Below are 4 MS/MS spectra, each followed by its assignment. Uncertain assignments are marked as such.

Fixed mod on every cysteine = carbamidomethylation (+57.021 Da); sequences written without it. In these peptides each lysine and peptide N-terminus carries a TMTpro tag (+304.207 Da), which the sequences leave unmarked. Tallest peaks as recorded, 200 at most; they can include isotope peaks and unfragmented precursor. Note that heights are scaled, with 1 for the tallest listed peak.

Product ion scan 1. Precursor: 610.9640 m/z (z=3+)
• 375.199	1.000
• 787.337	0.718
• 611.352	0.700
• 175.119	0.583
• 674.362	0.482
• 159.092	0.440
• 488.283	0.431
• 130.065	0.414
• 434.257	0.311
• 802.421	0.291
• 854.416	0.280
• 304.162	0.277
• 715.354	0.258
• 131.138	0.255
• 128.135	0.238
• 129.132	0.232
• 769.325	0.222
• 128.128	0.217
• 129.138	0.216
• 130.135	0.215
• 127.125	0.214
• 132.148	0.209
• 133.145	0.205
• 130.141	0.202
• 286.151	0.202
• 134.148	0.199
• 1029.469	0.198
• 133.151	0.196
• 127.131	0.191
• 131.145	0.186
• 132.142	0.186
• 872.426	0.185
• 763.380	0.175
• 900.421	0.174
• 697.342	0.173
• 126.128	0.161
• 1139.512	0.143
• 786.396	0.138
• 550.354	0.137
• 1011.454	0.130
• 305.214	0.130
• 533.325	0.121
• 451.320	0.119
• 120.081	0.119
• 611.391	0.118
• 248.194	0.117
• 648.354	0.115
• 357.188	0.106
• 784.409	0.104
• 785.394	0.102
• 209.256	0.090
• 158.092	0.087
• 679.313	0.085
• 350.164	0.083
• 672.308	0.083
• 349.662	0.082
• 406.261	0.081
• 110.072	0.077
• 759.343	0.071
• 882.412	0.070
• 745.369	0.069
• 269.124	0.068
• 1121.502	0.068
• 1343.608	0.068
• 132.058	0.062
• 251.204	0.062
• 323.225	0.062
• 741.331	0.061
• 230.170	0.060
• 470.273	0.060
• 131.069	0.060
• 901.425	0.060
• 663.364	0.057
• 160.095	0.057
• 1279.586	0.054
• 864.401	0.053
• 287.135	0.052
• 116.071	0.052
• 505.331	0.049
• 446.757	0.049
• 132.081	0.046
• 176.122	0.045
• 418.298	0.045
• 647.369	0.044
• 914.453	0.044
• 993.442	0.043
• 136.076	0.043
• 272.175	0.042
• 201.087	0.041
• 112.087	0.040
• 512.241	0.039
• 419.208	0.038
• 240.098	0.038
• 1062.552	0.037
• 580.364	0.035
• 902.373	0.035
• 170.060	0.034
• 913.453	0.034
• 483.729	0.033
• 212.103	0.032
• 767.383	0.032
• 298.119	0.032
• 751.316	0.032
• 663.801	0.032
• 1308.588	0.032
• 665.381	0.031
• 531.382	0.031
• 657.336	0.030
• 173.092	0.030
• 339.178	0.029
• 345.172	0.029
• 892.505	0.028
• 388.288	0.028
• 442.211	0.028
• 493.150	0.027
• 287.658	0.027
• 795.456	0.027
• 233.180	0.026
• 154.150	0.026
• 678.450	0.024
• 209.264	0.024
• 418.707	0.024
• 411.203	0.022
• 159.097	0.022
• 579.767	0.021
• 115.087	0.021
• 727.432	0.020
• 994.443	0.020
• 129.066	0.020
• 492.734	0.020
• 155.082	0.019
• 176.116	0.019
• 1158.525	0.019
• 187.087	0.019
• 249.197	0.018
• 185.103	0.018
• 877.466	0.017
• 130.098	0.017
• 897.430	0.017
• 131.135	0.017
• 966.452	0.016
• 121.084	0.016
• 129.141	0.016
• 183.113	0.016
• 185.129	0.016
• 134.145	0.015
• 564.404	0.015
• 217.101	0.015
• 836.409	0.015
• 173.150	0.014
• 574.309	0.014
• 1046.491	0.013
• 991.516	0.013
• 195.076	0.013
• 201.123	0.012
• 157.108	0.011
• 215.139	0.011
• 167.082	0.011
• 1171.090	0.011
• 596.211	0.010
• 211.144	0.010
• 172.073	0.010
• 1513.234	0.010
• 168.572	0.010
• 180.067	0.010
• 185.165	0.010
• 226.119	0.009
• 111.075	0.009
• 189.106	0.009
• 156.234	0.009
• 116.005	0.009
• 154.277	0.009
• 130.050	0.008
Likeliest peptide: EVDDLEQWIAER plus an aluminium ion in place of three protons (+23.958 Da), site not determined
Match confidence: 0.90
Runners-up: none
Observed mass: 1829.870 Da
Peak labels:
375.199 y3+
787.337 b4+
175.119 y1+
674.362 y5+
159.092 immonium W
488.283 y4+
434.257 b1+
802.421 y6+
304.162 y2+
131.138 reporter ion
128.135 reporter ion
129.132 reporter ion
769.325 b4-H2O+
128.128 reporter ion
129.138 reporter ion
130.135 reporter ion
127.125 reporter ion
132.148 reporter ion
133.145 reporter ion
130.141 reporter ion
286.151 y2-H2O+
134.148 reporter ion
1029.469 b6+
133.151 reporter ion
127.131 reporter ion
131.145 reporter ion
132.142 reporter ion
872.426 a5+
900.421 b5+
126.128 reporter ion
1139.512 b7-H2O+
1011.454 b6-H2O+
305.214 cleaved tag
533.325 b2+
648.354 b3+
357.188 y3-H2O+
784.409 y6-H2O+
785.394 y6-NH3+
158.092 y1-NH3+
406.261 a1+
759.343 a4+
882.412 b5-H2O+
1343.608 b8+
470.273 y4-H2O+
901.425 b5+ isotope
160.095 immonium W isotope
287.135 y2-NH3+
505.331 a2+
176.122 y1+ isotope
201.087 int. AE
112.087 immonium R-NH3
913.453 y7-H2O+
657.336 y5-NH3+
173.092 int. AE-CO
159.097 y1-NH3+ isotope
131.135 reporter ion
129.141 reporter ion
185.129 int. IA
134.145 reporter ion
157.108 y1-H2O+

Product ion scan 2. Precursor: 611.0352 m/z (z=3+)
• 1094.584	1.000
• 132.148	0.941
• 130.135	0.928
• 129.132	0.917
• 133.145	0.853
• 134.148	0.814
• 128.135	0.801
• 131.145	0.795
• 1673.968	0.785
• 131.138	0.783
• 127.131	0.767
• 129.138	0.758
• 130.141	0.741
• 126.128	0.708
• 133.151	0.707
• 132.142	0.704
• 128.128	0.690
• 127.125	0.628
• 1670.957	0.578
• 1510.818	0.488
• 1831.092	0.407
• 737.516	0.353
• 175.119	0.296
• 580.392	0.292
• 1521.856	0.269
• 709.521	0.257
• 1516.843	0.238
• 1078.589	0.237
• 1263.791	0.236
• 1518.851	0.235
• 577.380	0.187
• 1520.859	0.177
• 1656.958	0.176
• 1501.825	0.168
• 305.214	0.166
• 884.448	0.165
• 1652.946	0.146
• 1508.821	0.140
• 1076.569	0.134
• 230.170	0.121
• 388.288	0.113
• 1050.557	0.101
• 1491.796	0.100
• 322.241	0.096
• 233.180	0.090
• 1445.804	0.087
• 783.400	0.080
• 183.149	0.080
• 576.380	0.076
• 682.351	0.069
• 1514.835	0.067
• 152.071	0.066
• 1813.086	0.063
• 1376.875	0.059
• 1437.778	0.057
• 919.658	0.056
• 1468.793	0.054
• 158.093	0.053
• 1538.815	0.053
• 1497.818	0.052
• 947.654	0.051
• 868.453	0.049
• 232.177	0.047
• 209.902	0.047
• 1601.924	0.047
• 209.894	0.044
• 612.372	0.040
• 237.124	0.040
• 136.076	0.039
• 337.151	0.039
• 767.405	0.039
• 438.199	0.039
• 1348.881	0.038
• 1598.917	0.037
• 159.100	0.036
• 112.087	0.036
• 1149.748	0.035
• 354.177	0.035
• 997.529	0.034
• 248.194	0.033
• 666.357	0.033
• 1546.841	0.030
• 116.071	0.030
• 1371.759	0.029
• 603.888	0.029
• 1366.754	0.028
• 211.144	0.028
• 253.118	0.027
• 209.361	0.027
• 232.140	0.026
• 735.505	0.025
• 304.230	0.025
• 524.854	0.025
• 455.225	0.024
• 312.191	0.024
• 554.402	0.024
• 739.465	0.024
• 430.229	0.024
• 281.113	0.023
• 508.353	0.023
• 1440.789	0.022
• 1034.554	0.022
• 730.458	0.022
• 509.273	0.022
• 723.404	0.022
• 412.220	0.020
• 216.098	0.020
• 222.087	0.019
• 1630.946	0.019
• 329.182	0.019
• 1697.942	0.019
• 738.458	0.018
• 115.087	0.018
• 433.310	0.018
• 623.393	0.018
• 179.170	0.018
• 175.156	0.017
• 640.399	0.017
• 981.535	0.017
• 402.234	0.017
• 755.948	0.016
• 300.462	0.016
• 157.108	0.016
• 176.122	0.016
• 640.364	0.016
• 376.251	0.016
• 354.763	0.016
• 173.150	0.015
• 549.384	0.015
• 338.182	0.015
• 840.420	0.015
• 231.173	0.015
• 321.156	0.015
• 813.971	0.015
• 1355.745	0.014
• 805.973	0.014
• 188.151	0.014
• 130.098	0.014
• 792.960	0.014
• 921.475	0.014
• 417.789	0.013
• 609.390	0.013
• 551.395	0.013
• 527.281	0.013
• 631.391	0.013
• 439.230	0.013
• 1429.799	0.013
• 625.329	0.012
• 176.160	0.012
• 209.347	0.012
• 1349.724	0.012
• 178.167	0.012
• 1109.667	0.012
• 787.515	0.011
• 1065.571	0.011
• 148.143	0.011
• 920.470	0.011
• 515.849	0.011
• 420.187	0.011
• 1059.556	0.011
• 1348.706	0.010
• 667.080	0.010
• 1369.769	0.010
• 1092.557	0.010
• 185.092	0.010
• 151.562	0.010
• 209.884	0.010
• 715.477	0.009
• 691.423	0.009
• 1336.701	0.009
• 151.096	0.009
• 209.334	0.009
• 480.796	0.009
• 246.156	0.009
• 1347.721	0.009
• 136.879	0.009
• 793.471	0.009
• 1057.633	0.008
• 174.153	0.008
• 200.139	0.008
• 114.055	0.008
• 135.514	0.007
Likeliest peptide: not identified
Observed mass: 1830.084 Da

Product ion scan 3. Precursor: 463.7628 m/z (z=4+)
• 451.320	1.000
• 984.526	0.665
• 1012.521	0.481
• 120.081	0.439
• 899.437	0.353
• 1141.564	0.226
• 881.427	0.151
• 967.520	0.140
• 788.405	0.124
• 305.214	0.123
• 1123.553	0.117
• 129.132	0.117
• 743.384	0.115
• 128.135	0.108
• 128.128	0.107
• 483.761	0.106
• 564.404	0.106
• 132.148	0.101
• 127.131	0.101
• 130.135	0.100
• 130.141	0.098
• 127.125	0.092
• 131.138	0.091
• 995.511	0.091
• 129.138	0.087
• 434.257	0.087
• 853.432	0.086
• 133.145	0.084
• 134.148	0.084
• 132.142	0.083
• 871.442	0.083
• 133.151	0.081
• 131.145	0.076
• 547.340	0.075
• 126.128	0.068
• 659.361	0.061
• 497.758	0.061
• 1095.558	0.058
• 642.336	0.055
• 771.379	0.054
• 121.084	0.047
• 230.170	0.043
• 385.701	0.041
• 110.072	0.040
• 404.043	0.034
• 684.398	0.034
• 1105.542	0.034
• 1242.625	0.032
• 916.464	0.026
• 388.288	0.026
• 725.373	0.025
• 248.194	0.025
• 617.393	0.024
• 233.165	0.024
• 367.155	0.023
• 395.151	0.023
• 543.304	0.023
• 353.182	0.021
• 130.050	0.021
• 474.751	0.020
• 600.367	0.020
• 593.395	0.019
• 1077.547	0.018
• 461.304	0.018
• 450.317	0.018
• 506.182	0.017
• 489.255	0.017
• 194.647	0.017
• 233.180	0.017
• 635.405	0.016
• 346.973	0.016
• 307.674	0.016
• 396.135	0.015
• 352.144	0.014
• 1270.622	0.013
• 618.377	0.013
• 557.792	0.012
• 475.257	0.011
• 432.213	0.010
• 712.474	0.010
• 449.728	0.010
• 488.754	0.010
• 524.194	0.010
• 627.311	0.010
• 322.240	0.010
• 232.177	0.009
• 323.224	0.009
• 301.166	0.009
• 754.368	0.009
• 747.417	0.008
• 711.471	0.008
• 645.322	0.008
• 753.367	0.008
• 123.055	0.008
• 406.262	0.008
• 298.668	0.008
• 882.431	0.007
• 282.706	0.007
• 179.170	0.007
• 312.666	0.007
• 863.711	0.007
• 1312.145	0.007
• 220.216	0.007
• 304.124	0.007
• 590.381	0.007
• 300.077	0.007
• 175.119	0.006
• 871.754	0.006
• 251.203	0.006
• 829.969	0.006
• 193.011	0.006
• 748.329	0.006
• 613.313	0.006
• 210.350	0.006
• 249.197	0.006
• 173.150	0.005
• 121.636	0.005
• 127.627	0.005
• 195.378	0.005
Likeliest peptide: ELAEQLEFIK with an aluminium ion in place of three protons (+23.958 Da) (unlocalised)
Match confidence: 0.90
Runners-up: none
Protein: Laminin subunit beta-1 isoform X1 (LAMB1, A0A9F2N2G9); Observed mass: 1851.022 Da
Peak labels:
451.320 y1+
984.526 a6+
1012.521 b6+
120.081 immonium F
899.437 b5+
1141.564 b7+
881.427 b5-H2O+
305.214 cleaved tag
1123.553 b7-H2O+
129.132 reporter ion
743.384 a4+
128.135 reporter ion
128.128 reporter ion
564.404 y2+
132.148 reporter ion
127.131 reporter ion
130.135 reporter ion
130.141 reporter ion
127.125 reporter ion
131.138 reporter ion
129.138 reporter ion
434.257 b1+
133.145 reporter ion
134.148 reporter ion
132.142 reporter ion
871.442 a5+
133.151 reporter ion
131.145 reporter ion
547.340 b2+
126.128 reporter ion
771.379 b4+
121.084 immonium F isotope
395.151 int. E[Cation:Al]QL
600.367 b3-H2O+
1270.622 b8-H2O+
618.377 b3+
524.194 int. E[Cation:Al]QLE
711.471 y3+
753.367 b4-H2O+
406.262 a1+
882.431 b5-H2O+ isotope
282.706 y2++
590.381 a3+

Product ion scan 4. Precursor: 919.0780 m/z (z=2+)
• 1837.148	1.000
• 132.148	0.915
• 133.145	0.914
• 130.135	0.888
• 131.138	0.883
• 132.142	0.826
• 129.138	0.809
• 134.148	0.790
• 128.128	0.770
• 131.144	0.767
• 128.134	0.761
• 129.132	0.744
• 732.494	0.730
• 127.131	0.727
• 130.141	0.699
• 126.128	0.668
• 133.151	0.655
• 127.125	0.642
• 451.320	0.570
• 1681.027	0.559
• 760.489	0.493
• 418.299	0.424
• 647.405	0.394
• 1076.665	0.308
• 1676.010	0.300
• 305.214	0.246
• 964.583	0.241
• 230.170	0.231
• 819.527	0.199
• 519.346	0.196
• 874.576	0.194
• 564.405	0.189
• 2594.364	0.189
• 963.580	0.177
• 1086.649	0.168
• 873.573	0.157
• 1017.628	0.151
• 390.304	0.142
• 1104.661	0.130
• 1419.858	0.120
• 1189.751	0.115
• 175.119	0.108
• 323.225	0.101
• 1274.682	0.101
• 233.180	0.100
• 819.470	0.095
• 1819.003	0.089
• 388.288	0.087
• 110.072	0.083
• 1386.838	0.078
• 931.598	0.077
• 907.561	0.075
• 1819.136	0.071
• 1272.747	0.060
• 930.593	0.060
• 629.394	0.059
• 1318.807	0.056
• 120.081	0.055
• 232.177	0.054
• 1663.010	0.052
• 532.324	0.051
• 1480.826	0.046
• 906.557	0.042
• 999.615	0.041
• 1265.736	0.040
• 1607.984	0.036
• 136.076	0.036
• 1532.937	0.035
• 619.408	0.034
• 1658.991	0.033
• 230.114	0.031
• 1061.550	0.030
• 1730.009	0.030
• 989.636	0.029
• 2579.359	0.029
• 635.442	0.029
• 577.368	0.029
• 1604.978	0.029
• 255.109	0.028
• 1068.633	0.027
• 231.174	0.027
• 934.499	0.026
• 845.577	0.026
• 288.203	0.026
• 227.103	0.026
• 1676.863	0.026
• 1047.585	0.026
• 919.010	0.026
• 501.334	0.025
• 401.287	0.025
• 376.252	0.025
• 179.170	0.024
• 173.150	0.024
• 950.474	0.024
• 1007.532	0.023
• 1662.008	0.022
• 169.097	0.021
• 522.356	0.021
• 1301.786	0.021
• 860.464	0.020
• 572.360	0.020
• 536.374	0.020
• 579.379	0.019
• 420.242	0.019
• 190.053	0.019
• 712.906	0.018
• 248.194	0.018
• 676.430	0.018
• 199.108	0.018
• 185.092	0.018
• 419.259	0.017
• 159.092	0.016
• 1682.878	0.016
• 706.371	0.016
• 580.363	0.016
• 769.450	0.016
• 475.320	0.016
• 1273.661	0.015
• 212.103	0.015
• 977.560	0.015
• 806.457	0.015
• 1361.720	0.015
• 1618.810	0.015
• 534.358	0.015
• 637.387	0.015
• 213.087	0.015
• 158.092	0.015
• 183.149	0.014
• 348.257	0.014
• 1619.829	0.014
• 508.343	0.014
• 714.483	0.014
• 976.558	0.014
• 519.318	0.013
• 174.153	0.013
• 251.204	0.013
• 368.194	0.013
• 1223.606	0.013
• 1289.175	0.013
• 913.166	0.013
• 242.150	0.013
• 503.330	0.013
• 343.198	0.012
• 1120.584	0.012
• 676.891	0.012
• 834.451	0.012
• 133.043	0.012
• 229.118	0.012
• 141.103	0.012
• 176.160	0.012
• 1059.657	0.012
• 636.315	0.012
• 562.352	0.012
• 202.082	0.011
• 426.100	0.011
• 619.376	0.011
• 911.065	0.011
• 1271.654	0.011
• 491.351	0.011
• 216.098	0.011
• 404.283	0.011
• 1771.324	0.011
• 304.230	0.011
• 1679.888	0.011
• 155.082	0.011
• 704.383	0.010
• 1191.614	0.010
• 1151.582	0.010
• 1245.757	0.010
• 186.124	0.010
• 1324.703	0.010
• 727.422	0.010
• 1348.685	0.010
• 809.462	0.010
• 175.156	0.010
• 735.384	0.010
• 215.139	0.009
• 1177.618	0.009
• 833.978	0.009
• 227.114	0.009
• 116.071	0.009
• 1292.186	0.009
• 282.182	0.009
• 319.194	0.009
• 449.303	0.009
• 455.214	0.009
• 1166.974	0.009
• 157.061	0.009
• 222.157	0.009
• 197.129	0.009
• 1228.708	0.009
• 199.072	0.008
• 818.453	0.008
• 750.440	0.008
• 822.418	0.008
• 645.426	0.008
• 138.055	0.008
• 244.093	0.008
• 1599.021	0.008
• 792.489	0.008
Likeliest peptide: LTQILGSSPALK at M+1
Match confidence: 0.99
Runners-up: none
Modified residues: only the fixed ones; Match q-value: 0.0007; Protein: Ethylmalonyl-CoA decarboxylase (ECHDC1, A0A9F5J073); Observed mass: 1836.141 Da (M+1 peak)
Peak labels:
132.148 reporter ion
133.145 reporter ion
130.135 reporter ion
131.138 reporter ion
132.142 reporter ion
129.138 reporter ion
134.148 reporter ion
128.128 reporter ion
131.144 reporter ion
128.134 reporter ion
129.132 reporter ion
732.494 y4+
127.131 reporter ion
130.141 reporter ion
126.128 reporter ion
133.151 reporter ion
127.125 reporter ion
451.320 y1+
760.489 b4+
418.299 b1+
647.405 b3+
1076.665 y8+
305.214 cleaved tag
964.583 y7+ isotope
819.527 y5+
519.346 b2+
874.576 b5+ isotope
564.405 y2+
963.580 y7+
1086.649 b8-H2O+
873.573 b5+
1017.628 b7+
390.304 a1+
1104.661 b8+
1189.751 y9+
931.598 b6+ isotope
907.561 y6+ isotope
1272.747 b10+
930.593 b6+
629.394 b3-H2O+
906.557 y6+
999.615 b7-H2O+
619.408 a3+
230.114 int. TQ
989.636 a7+
635.442 y3+
845.577 a5+
501.334 b2-H2O+
169.097 int. PA
185.092 int. SP
212.103 int. TQ-H2O
714.483 y4-H2O+
242.150 int. QI
343.198 int. TQI
141.103 int. PA-CO
491.351 a2+
282.182 int. PAL

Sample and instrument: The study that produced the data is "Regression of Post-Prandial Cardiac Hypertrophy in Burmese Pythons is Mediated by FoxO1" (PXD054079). The specimen is from Python bivittatus. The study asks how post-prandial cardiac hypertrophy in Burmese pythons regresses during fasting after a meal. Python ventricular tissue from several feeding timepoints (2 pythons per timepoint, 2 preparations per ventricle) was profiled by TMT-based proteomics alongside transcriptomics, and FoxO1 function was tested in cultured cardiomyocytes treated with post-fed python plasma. The peptides result from digestion with trypsin. Analysis was carried out on Q Exactive HF-X. These are deconvoluted peaks, so an ion of higher charge, the precursor included, can appear at its 1+ m/z.